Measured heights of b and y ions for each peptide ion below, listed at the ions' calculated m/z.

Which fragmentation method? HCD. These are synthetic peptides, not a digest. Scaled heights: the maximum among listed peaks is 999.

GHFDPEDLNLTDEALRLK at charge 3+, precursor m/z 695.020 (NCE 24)
{"mz": 147.113, "i": 80}[y1+] {"mz": 195.088, "i": 604}[b2+] {"mz": 260.197, "i": 42}[y2+] {"mz": 342.156, "i": 162}[b3+]
{"mz": 365.235, "i": 99}[y6++] {"mz": 416.298, "i": 31}[y3+] {"mz": 422.748, "i": 23}[y7++] {"mz": 456.198, "i": 48}[b8++]
{"mz": 457.183, "i": 220}[b4+] {"mz": 473.272, "i": 79}[y8++] {"mz": 513.220, "i": 73}[b9++] {"mz": 529.382, "i": 31}[y4+]
{"mz": 529.814, "i": 40}[y9++] {"mz": 569.762, "i": 69}[b10++] {"mz": 586.835, "i": 62}[y10++] {"mz": 600.419, "i": 46}[y5+]
{"mz": 620.286, "i": 63}[b11++] {"mz": 643.377, "i": 112}[y11++] {"mz": 700.891, "i": 20}[y12++] {"mz": 729.462, "i": 65}[y6+]
{"mz": 742.320, "i": 17}[b13++] {"mz": 765.412, "i": 16}[y13++] {"mz": 798.305, "i": 103}[b7+] {"mz": 813.938, "i": 718}[y14++]
{"mz": 844.489, "i": 138}[y7+] {"mz": 871.452, "i": 391}[y15++] {"mz": 912.432, "i": 58}[b16++] {"mz": 944.986, "i": 999}[y16++]
{"mz": 968.974, "i": 35}[b17++] {"mz": 1025.432, "i": 134}[b9+] {"mz": 1058.620, "i": 51}[y9+] {"mz": 1138.516, "i": 35}[b10+]

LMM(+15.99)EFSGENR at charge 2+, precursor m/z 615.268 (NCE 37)
{"mz": 175.119, "i": 249}[y1+] {"mz": 245.132, "i": 273}[b2+] {"mz": 289.162, "i": 444}[y2+] {"mz": 355.167, "i": 16}[y6++]
{"mz": 392.167, "i": 118}[b3+] {"mz": 418.204, "i": 44}[y3+] {"mz": 475.226, "i": 361}[y4+] {"mz": 493.206, "i": 45}[y8++]
{"mz": 521.210, "i": 22}[b4+] {"mz": 562.258, "i": 983}[y5+] {"mz": 709.326, "i": 999}[y6+] {"mz": 838.369, "i": 954}[y7+]
{"mz": 985.404, "i": 225}[y8+] {"mz": 1116.445, "i": 26}[y9+]

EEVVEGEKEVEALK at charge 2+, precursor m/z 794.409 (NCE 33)
{"mz": 147.113, "i": 267}[y1+] {"mz": 259.092, "i": 999}[b2+] {"mz": 260.197, "i": 166}[y2+] {"mz": 331.234, "i": 140}[y3+]
{"mz": 358.161, "i": 534}[b3+] {"mz": 408.745, "i": 13}[y7++] {"mz": 450.719, "i": 3}[b8++] {"mz": 457.229, "i": 77}[b4+]
{"mz": 460.277, "i": 108}[y4+] {"mz": 501.777, "i": 56}[y9++] {"mz": 515.240, "i": 13}[b9++] {"mz": 559.345, "i": 91}[y5+]
{"mz": 564.775, "i": 2}[b10++] {"mz": 566.298, "i": 93}[y10++] {"mz": 586.272, "i": 20}[b5+] {"mz": 615.832, "i": 164}[y11++]
{"mz": 629.296, "i": 8}[b11++] {"mz": 643.293, "i": 10}[b6+] {"mz": 664.814, "i": 4}[b12++] {"mz": 665.367, "i": 131}[y12++]
{"mz": 688.388, "i": 74}[y6+] {"mz": 729.888, "i": 25}[y13++] {"mz": 772.336, "i": 15}[b7+] {"mz": 816.483, "i": 86}[y7+]
{"mz": 900.431, "i": 34}[b8+] {"mz": 945.525, "i": 30}[y8+] {"mz": 1002.547, "i": 242}[y9+] {"mz": 1029.474, "i": 33}[b9+]
{"mz": 1128.542, "i": 23}[b10+] {"mz": 1131.589, "i": 243}[y10+] {"mz": 1230.658, "i": 149}[y11+] {"mz": 1257.584, "i": 21}[b11+]
{"mz": 1328.622, "i": 25}[b12+] {"mz": 1329.726, "i": 45}[y12+] {"mz": 1441.706, "i": 10}[b13+]

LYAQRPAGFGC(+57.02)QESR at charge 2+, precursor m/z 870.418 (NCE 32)
{"mz": 175.119, "i": 250}[y1+] {"mz": 262.151, "i": 566}[y2+] {"mz": 277.155, "i": 226}[b2+] {"mz": 348.192, "i": 57}[b3+]
{"mz": 519.252, "i": 54}[y4+] {"mz": 554.746, "i": 90}[y10++] {"mz": 611.295, "i": 36}[b11++] {"mz": 632.352, "i": 399}[b5+]
{"mz": 632.796, "i": 110}[y11++] {"mz": 696.826, "i": 46}[y12++] {"mz": 732.344, "i": 83}[y13++] {"mz": 736.304, "i": 92}[y6+]
{"mz": 739.846, "i": 38}[b13++] {"mz": 857.463, "i": 62}[b8+] {"mz": 883.373, "i": 54}[y7+] {"mz": 940.394, "i": 115}[y8+]
{"mz": 1004.531, "i": 62}[b9+] {"mz": 1011.431, "i": 42}[y9+] {"mz": 1061.553, "i": 62}[b10+] {"mz": 1108.484, "i": 999}[y10+]
{"mz": 1221.583, "i": 59}[b11+] {"mz": 1349.642, "i": 77}[b12+] {"mz": 1478.685, "i": 346}[b13+] {"mz": 1565.717, "i": 97}[b14+]

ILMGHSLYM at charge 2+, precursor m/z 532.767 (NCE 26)
{"mz": 150.058, "i": 563}[y1+] {"mz": 227.175, "i": 443}[b2+] {"mz": 313.122, "i": 322}[y2+] {"mz": 358.216, "i": 9}[b3+]
{"mz": 376.710, "i": 30}[b7++] {"mz": 419.683, "i": 25}[y7++] {"mz": 458.241, "i": 43}[b8++] {"mz": 476.225, "i": 48}[y8++]
{"mz": 552.296, "i": 40}[b5+] {"mz": 639.328, "i": 133}[b6+] {"mz": 650.297, "i": 38}[y5+] {"mz": 707.318, "i": 152}[y6+]
{"mz": 752.412, "i": 430}[b7+] {"mz": 838.359, "i": 999}[y7+] {"mz": 915.476, "i": 606}[b8+] {"mz": 951.443, "i": 326}[y8+]

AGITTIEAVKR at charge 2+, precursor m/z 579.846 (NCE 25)
{"mz": 129.066, "i": 16}[b2+] {"mz": 175.119, "i": 219}[y1+] {"mz": 242.150, "i": 260}[b3+] {"mz": 303.214, "i": 98}[y2+]
{"mz": 343.198, "i": 235}[b4+] {"mz": 358.227, "i": 20}[y6++] {"mz": 402.282, "i": 95}[y3+] {"mz": 408.751, "i": 99}[y7++]
{"mz": 444.245, "i": 94}[b5+] {"mz": 459.274, "i": 999}[y8++] {"mz": 473.319, "i": 203}[y4+] {"mz": 515.816, "i": 276}[y9++]
{"mz": 544.327, "i": 252}[y10++] {"mz": 557.329, "i": 65}[b6+] {"mz": 602.362, "i": 616}[y5+] {"mz": 686.372, "i": 25}[b7+]
{"mz": 715.446, "i": 508}[y6+] {"mz": 757.409, "i": 29}[b8+] {"mz": 816.494, "i": 629}[y7+] {"mz": 856.477, "i": 32}[b9+]
{"mz": 917.541, "i": 675}[y8+]

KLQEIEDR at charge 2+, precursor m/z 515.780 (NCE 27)
{"mz": 175.119, "i": 305}[y1+] {"mz": 242.186, "i": 173}[b2+] {"mz": 266.640, "i": 9}[y4++] {"mz": 290.146, "i": 351}[y2+]
{"mz": 370.245, "i": 89}[b3+] {"mz": 395.190, "i": 49}[y6++] {"mz": 419.188, "i": 119}[y3+] {"mz": 451.733, "i": 53}[y7++]
{"mz": 499.287, "i": 49}[b4+] {"mz": 532.273, "i": 225}[y4+] {"mz": 612.372, "i": 51}[b5+] {"mz": 661.315, "i": 376}[y5+]
{"mz": 741.414, "i": 143}[b6+] {"mz": 789.374, "i": 999}[y6+] {"mz": 856.441, "i": 158}[b7+] {"mz": 902.458, "i": 779}[y7+]